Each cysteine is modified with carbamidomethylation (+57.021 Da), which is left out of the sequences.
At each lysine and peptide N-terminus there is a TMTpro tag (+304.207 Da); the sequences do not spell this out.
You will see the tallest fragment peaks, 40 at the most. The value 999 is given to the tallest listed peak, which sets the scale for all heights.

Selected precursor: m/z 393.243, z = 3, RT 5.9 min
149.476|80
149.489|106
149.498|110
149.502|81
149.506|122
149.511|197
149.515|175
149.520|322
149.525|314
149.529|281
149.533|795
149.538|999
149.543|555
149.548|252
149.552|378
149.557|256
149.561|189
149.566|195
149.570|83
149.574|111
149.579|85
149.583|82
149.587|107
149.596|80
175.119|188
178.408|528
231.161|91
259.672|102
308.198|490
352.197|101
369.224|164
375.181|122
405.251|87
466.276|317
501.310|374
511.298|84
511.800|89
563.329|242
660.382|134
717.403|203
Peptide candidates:
1. RGPPPPPR | 99%
Modifications: only the fixed ones
Calculated monoisotopic mass: 1176.7052 Da
Backbone bonds with an ion: 6 of 7
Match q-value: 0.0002
Neutral mass: 1176.707 Da
Peak identities: y1 at 175.119; b1²⁺ at 231.161; b2²⁺ at 259.672; b3²⁺ at 308.198; y3-NH3 at 352.197; y3 at 369.224; b5²⁺ at 405.251; y4 at 466.276; b2-NH3 at 501.310; y5 at 563.329; y6 at 660.382; y7 at 717.403

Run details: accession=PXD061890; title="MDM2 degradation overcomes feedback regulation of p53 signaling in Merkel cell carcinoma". Organism: Homo sapiens. Digestion was done with trypsin. Fragmentation was carried out by HCD, with Orbitrap Fusion Lumos as the instrument.